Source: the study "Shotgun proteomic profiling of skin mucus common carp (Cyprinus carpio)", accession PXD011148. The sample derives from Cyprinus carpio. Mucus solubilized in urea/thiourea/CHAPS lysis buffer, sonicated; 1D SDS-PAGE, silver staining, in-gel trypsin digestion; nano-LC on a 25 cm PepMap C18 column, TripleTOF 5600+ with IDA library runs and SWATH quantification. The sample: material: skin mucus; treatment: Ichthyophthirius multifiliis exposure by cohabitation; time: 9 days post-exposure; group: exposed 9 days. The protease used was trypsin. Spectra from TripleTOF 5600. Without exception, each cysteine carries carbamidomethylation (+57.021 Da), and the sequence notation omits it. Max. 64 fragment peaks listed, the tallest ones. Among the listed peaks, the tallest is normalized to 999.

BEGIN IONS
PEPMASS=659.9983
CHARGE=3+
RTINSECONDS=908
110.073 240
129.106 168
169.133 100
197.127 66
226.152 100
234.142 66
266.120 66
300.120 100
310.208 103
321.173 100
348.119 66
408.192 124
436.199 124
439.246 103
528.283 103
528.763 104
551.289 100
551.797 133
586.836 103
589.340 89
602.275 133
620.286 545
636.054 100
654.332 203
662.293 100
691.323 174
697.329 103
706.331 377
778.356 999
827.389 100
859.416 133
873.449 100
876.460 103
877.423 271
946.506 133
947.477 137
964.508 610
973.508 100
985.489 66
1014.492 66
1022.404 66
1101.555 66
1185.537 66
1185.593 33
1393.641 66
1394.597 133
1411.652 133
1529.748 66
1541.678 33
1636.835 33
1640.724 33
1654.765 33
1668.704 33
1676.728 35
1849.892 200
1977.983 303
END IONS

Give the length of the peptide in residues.
Residue count: 19.

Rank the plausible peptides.
KPVLEPEGNHVSAPSDSSK
Probability: 0.99
Next best: none in contention

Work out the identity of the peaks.
  234.142 y2
  321.173 y3
  436.199 y4
  620.286 y6
  691.323 y7
  778.356 y8
  877.423 y9
  1014.492 y10
  1185.537 y12
  1411.652 y14
  706.331 y14++
  827.389 y16++
  1849.892 y18
  226.152 b2
  964.508 b9
  1101.555 b10
  551.289 b10++
  602.275 y6-H2O
  859.416 y9-H2O
  1393.641 y14-H2O
  1394.597 y14-NH3
  697.329 y14-H2O++
  946.506 b9-H2O
  947.477 b9-NH3
  654.332 parent-NH3+++
  1977.983 parent
  169.133 internal PV-CO
  197.127 internal PV
  300.120 internal PSD
  110.073 imm H

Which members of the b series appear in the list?
b2, b9 and b10.